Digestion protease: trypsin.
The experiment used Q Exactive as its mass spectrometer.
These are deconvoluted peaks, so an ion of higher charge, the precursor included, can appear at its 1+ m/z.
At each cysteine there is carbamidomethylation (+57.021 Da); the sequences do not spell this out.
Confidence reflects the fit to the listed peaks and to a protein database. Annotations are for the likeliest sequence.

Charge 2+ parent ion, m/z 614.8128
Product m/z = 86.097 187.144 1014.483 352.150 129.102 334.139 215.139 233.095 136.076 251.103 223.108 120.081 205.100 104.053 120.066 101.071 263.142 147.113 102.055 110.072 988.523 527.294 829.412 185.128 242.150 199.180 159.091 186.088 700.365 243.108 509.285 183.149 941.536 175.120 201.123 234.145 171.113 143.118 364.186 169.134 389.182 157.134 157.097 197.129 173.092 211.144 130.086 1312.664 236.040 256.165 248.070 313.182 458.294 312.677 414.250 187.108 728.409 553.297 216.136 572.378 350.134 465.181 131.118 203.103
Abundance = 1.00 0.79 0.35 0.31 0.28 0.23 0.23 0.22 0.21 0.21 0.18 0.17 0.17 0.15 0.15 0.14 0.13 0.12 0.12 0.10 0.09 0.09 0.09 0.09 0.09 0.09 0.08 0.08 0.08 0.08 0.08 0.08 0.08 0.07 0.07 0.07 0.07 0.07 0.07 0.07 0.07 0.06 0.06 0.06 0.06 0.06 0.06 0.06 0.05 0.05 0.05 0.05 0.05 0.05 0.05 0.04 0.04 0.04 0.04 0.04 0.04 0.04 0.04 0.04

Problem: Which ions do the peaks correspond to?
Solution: 86.10 = imm. L/I; 101.07 = imm. Q; 102.06 = imm. E; 120.08 = imm. F; 129.10 = y1-H2O; 130.09 = y1-NH3; 136.08 = imm. Y; 147.11 = y1; 187.14 = a2; 197.13 = b2-H2O; 215.14 = b2; 553.30 = y5; 700.37 = y6; 829.41 = y7; 1014.48 = y9

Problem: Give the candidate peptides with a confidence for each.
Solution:
* TLGQEFSGYVK: 99%